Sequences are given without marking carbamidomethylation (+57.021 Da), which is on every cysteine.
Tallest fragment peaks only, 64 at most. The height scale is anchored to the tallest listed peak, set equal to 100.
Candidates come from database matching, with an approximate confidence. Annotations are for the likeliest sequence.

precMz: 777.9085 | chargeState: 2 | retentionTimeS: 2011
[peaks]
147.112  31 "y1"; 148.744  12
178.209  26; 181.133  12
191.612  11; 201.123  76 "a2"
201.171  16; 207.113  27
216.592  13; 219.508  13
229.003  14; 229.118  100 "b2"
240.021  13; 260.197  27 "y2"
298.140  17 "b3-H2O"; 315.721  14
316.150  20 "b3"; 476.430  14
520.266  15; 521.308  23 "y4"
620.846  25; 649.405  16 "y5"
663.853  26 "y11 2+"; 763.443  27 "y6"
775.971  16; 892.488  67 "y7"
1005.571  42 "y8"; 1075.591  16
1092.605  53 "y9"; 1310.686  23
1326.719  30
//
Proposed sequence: VESFSIENKNFIK
P(correct): 99%
Other possibilities: none close
Modifications: none
Molecular formula: C71H111N17O22
Calculated monoisotopic mass: 1553.8090 Da
Precursor mass error: -4.2 ppm
Intensity explained: 63%
Backbone bonds with an ion: 10 of 12
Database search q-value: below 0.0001
Protein: Uncharacterized protein (Fjoh_1439, A5FJZ9)
Position in protein: 73-85
Taxon: Flavobacterium johnsoniae
Order not fixed by the main ion series: V1-E2, N10-F11

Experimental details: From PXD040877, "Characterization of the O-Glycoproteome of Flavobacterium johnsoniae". Species of origin: Flavobacterium johnsoniae UW101. Digestion of the proteins employed trypsin. Data were collected on Orbitrap Fusion Lumos.